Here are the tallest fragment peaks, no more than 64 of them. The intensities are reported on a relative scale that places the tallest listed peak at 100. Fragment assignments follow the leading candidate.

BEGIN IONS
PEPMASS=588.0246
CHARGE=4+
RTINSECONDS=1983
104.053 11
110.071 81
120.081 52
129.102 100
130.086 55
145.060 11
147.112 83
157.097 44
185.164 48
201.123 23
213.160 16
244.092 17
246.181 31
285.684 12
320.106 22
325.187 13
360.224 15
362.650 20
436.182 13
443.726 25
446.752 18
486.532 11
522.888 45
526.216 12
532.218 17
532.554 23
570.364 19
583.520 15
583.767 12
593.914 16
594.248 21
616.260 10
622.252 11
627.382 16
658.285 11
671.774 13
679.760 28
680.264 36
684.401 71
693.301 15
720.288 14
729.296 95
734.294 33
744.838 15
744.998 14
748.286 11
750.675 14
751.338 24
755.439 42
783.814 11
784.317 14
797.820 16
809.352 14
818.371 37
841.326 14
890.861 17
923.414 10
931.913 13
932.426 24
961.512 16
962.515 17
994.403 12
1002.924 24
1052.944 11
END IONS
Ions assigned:
147.112	y1
246.181	y2
360.224	y3
570.364	y5
285.684	y5++
627.382	y6
684.401	y7
755.439	y8
446.752	y9++
744.838	y14++
818.371	y15++
750.675	y21+++
157.097	b2
797.820	b14++
130.086	y1-NH3
923.414	y17-NH3++
129.102	a2
583.520	precursor-H2O++++
583.767	precursor-NH3++++
145.060	int. GS
244.092	int. NE
325.187	int. PLN
110.071	H immonium
120.081	F immonium
Ranking:
1) VGSNENIFVESQDHAGGPLNVK and a calcium ion in place of two protons (+37.947 Da), position not fixed by the fragments [highly likely, 90%]

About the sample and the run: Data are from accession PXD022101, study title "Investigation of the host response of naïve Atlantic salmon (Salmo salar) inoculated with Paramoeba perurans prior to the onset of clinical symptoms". The biological source of the sample is Salmo salar. Sample details: material: blood serum. The digesting enzyme was trypsin. Fragmentation was carried out by HCD, with Q Exactive as the instrument.